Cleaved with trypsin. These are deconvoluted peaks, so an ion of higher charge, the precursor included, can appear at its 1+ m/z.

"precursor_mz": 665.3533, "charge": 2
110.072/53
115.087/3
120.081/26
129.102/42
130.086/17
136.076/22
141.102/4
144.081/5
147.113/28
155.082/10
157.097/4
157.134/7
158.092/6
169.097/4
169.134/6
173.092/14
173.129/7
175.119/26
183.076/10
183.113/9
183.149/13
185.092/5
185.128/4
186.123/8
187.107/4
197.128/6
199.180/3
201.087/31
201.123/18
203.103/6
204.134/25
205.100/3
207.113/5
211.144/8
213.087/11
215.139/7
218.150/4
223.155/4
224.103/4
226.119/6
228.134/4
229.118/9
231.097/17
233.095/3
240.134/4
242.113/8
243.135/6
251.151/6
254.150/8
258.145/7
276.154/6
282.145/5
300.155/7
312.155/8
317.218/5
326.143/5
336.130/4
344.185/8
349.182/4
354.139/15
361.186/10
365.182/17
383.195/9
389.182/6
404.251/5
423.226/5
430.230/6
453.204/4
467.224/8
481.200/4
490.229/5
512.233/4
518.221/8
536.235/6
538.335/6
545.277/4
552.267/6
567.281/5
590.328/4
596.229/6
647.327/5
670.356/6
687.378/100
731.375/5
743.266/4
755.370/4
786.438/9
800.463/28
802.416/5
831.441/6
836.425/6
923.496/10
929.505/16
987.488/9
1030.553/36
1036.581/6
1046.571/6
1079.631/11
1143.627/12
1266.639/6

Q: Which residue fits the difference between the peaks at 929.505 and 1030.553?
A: Here the gap is 101.048, a match for threonine (T) with its residue mass of 101.048.

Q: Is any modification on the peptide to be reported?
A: No, none to report.

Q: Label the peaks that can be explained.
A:
m/z 158.092: y1-NH3+
m/z 173.092: a2+
m/z 175.119: y1+
m/z 183.076: b2-H2O+
m/z 201.087: b2+
m/z 226.119: int(PAG)
m/z 240.134: int(GLS-H2O)
m/z 258.145: int(GLS)
m/z 282.145: b3-H2O+
m/z 300.155: b3+
m/z 344.185: int(TEL)
m/z 349.182: y3+
m/z 383.195: b4-H2O+
m/z 512.233: b5-H2O+
m/z 590.328: y6+
m/z 670.356: y7-NH3+
m/z 687.378: y7+
m/z 800.463: y8+
m/z 929.505: y9+
m/z 1030.553: y10+

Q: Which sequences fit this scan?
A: EAVTELPAGLSSR
Conf.: 99%
Other possibilities: nothing close

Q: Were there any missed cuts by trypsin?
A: None present.